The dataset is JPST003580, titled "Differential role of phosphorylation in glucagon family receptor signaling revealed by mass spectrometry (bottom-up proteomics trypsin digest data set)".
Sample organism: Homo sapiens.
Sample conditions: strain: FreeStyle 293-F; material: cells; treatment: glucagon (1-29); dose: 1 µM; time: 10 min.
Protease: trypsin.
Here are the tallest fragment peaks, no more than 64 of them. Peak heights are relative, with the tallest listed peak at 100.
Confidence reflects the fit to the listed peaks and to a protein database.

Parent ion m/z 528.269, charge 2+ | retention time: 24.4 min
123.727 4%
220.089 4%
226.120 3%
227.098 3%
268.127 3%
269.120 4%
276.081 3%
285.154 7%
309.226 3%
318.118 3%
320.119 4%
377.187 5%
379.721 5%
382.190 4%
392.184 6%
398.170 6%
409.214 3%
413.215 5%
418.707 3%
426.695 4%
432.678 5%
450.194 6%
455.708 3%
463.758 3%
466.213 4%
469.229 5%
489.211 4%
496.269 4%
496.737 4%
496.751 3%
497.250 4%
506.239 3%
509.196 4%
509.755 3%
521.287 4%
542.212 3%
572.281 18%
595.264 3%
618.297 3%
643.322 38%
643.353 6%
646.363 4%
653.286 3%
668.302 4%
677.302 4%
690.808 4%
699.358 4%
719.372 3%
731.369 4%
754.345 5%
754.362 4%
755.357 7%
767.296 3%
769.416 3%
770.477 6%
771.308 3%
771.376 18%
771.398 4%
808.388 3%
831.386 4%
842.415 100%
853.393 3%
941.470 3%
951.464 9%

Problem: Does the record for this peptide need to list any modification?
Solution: No, none to report.

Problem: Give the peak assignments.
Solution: y3 +YAR (409.21); y4 +Y (572.28); y5 +A (643.32); y6 +Q (771.38); y7 +A (842.42); y8 +V (941.47); b3 +NVA (285.15); b4 +Q (413.22); y6-NH3 (754.35); b3-NH3 (268.13); int. AYY (398.17)

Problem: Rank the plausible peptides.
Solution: NVAQAYYAR
Confidence: near certain
Also possible: none found

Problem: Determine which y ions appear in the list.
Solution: y3, y4, y5, y6, y7 and y8.

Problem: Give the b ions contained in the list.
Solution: b3 and b4.

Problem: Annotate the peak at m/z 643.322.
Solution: At m/z 643.322 the ion is y5, which denotes the last 5 residues (AYYAR), charge 1+.